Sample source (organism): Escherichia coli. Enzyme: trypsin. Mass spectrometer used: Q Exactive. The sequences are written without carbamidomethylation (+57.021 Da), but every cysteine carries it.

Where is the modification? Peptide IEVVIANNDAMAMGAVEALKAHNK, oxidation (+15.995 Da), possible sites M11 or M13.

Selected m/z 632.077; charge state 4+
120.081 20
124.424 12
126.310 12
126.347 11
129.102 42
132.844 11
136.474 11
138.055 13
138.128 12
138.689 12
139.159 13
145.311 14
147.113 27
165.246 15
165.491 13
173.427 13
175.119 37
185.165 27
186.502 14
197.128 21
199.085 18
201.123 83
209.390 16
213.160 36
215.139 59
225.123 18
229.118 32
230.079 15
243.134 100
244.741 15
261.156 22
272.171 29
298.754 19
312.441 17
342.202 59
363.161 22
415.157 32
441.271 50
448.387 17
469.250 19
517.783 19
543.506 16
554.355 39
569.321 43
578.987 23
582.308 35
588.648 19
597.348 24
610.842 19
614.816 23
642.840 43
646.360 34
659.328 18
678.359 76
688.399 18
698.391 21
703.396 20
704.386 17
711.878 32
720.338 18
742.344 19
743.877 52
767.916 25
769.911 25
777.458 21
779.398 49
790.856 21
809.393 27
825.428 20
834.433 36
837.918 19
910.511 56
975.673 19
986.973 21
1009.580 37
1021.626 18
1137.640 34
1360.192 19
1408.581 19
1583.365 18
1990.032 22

The peptide is IEVVIANNDAMAM(+15.99)GAVEALKAHNK, with the modification on M13. With the modification on M13 there is a fit to y12++ at 642.840 and y13++ at 678.359; with it on M11 there is not.

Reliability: confident
Fragment ions: 129.102 y1-H2O | 147.113 y1 | 215.139 a2 | 225.123 b2-H2O | 243.134 b2 | 261.156 y2 | 342.202 b3 | 415.157 int(ANND) | 441.271 b4 | 469.250 y4 | 554.355 b5 | 569.321 y11++ | 597.348 y5 | 610.842 y12-CH4SO++ | 642.840 y12++ | 646.360 y13-CH4SO++ | 678.359 y13++ | 711.878 y14-CH4SO++ | 743.877 y14++ | 779.398 y15++ | 910.511 y8 | 1009.580 y9 | 1137.640 y11